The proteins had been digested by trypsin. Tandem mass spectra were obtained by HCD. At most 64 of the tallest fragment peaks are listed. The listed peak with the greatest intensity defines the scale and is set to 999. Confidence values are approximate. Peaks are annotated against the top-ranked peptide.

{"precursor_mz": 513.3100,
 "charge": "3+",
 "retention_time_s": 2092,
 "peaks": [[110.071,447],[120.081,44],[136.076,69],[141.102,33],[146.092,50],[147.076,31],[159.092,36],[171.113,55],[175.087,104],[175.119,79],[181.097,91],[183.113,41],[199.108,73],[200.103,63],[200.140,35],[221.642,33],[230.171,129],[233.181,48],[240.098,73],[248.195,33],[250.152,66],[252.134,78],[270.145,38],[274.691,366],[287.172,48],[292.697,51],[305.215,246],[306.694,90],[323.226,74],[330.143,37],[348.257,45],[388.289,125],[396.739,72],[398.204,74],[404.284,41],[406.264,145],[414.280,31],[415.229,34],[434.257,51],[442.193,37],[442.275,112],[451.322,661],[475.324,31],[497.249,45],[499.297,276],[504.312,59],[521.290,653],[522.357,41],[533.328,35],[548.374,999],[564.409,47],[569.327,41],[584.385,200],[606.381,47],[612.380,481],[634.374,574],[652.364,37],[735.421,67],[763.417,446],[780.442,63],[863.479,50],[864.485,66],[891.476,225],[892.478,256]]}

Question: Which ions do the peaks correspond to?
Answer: 451.322 y1, 548.374 y2, 274.691 y2(2+), 406.264 b1, 521.290 b2, 634.374 b3, 763.417 b4, 891.476 b5, 606.381 a3, 735.421 a4, 863.479 a5, 305.215 tag ion, 892.478 b5 iso1

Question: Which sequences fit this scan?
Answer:
#1 [TMTpro]-TDLEQVPK[TMTpro] (prob. 99%)

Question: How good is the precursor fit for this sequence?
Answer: The calculated m/z is 513.3076, so the error is +4.8 ppm.

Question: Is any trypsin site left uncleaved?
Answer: It has none.

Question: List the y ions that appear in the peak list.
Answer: y1 and y2.